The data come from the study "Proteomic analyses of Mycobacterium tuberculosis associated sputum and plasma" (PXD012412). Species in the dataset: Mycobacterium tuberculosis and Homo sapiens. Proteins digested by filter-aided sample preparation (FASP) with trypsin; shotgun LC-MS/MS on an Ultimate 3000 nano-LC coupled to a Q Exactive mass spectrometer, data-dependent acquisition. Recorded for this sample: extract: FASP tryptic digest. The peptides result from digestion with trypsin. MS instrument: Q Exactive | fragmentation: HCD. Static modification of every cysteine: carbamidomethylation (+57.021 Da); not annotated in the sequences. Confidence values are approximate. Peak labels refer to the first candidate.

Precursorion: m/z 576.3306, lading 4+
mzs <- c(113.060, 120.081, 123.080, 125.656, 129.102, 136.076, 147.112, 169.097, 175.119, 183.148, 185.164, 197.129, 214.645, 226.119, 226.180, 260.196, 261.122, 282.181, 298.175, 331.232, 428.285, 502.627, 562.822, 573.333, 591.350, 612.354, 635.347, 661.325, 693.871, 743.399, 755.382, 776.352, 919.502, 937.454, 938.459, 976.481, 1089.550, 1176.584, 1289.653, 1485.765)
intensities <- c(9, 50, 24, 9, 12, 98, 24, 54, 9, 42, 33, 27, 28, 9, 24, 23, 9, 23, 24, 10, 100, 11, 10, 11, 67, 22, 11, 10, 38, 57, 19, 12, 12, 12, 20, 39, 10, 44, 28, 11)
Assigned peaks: 147.112 y1, 260.196 y2, 331.232 y3, 428.285 y4, 214.645 y4^2, 591.350 y5, 197.129 b2, 612.354 b11^2, 743.399 b13^2, 129.102 y1-H2O, 169.097 int(PA), 261.122 int(YP), 282.181 int(PAI), 298.175 int(PIS), 120.081 Imm-F, 136.076 Imm-Y
Candidates: {"VPISLSIDRLEFDLLYPAIK": 0.90}
Calculated mass: 2301.2984 Da; Mass error: -2.2 ppm; Share of listed intensity explained: 58%; Bond coverage: 8 of 19; Protein match: BPI fold-containing family B member 1 (BPIFB1, Q8TDL5); Precursor neutral mass: 2301.293 Da; Stretches of unproven order: V1-P2, I3-E11, F12-D13